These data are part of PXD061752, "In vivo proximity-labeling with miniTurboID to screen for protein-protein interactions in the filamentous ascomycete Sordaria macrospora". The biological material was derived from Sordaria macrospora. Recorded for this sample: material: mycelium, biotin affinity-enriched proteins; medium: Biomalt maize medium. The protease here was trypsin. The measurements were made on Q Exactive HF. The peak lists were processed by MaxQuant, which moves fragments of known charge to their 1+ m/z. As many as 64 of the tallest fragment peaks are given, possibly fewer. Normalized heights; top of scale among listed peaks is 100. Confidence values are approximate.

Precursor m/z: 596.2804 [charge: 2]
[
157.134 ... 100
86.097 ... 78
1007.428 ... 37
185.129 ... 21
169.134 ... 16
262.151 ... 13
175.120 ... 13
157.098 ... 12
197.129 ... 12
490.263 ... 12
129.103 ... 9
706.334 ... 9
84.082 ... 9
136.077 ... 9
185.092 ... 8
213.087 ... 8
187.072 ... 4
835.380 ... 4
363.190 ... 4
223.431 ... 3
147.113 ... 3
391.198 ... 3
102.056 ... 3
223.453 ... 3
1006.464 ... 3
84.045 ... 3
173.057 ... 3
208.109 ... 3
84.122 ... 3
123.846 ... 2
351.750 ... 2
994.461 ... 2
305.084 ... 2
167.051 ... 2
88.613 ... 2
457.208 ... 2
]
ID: AIGDETDVESR [99%]
Modifications: none
Calculated monoisotopic mass: 1190.5415 Da
Precursor error: +4.0 ppm
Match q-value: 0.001
Protein: DUF8035 domain-containing protein (SMACR_01603, A0A8S9A331)
Residues: 825-835
Taxon: Sordaria macrospora
Measured neutral mass: 1190.546 Da
Residues whose order the peaks leave open: A1-I2, G3-D4, T6-D7
Matched peaks: 84.045 = imm(E-H2O); 86.097 = imm(L/I); 102.056 = imm(E); 157.134 = a2; 173.057 = int(GD); 175.120 = y1; 185.129 = b2; 262.151 = y2; 391.198 = y3; 490.263 = y4; 706.334 = y6; 835.380 = y7; 1007.428 = y9